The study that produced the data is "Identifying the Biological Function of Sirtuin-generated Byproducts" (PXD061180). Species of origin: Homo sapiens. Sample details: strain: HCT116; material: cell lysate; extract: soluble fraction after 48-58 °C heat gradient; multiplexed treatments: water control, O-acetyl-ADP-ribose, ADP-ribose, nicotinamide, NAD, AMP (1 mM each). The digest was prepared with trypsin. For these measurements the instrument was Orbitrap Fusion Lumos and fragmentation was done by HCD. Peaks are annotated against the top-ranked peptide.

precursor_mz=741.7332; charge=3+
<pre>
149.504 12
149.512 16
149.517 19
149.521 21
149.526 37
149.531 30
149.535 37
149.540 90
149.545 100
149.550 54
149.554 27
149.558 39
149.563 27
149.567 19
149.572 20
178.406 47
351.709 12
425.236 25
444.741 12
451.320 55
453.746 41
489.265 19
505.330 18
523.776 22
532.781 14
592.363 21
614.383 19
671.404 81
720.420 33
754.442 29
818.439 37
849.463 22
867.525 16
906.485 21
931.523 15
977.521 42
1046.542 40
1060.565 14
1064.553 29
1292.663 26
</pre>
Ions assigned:
y1 +K(+304.21): 451.320
y2 +Y: 614.383
y3 +G: 671.404
y4 +M(+15.99): 818.439
y5 +I: 931.523
y6 +E: 1060.565
b2 +(+304.21)-SL: 505.330
b3 +S: 592.363
b4 +Q: 720.420
b5 +E: 849.463
b6 +G: 906.485
b7 +A: 977.521
b8 +S: 1064.553
b10 +VE: 1292.663
y4-CH4SO: 754.442
y5-CH4SO: 867.525
b8-H2O: 1046.542
Peptide call: (+304.21)-SLSQEGASVEIM(+15.99)GYK(+304.21)
ID confidence: 0.99
Mods: a TMTpro tag on the N-terminus, oxidation on M12 and a TMTpro tag on K15; Calculated mass: 2222.1750 Da; Precursor mass error: +1.3 ppm; Source protein: DNA dC->dU-editing enzyme APOBEC-3F (APOBEC3F, Q8IUX4); Taxon: Homo sapiens; Order not fixed by the main ion series: S1-L2